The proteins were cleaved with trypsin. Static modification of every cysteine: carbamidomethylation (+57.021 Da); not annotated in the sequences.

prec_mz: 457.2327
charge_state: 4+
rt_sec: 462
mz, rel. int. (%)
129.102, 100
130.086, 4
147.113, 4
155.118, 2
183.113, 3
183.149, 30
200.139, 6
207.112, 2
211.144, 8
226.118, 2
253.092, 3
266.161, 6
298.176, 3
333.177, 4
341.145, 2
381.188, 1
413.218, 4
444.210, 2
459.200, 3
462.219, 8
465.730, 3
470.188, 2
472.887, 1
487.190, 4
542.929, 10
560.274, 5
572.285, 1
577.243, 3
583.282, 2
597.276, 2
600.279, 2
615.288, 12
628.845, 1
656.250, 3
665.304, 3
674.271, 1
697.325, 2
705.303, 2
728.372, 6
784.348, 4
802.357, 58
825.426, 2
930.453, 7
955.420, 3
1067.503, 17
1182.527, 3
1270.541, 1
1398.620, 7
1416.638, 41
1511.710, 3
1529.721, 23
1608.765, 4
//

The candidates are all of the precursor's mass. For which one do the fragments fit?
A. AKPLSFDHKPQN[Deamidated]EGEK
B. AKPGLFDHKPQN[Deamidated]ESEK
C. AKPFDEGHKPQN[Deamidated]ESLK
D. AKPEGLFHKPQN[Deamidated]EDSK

A. How many b and y ions does each candidate match? 16 for A, 4 for B, 4 for C and 4 for D.

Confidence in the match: firm, 98%
Peak identities: y_1-H2O at 129.102, y_1-NH3 at 130.086, y_1 at 147.113, b_2-NH3 at 183.113, internal PL-CO at 183.149, b_2 at 200.139, internal PL at 211.144, internal PQ at 226.118, internal DH at 253.092, internal HK at 266.161, internal PLS at 298.176, y_3 at 333.177, internal PQN[Deamidated] at 341.145, internal DHK at 381.188, y_4-H2O at 444.210, y_4 at 462.219, y_8²⁺ at 465.730, internal PQN[Deamidated]E at 470.188, y_12³⁺ at 472.887, internal SFDH at 487.190, y_14³⁺ at 542.929, internal PLSFD at 560.274, y_5 at 577.243, internal PQN[Deamidated]EGE at 656.250, y_11²⁺ at 665.304, internal PLSFDH at 697.325, y_6 at 705.303, y_7-H2O at 784.348, y_7 at 802.357, y_8 at 930.453, y_9 at 1067.503, y_10 at 1182.527, y_12-H2O at 1398.620, y_12 at 1416.638, y_13-H2O at 1511.710, y_13 at 1529.721, y_14-H2O at 1608.765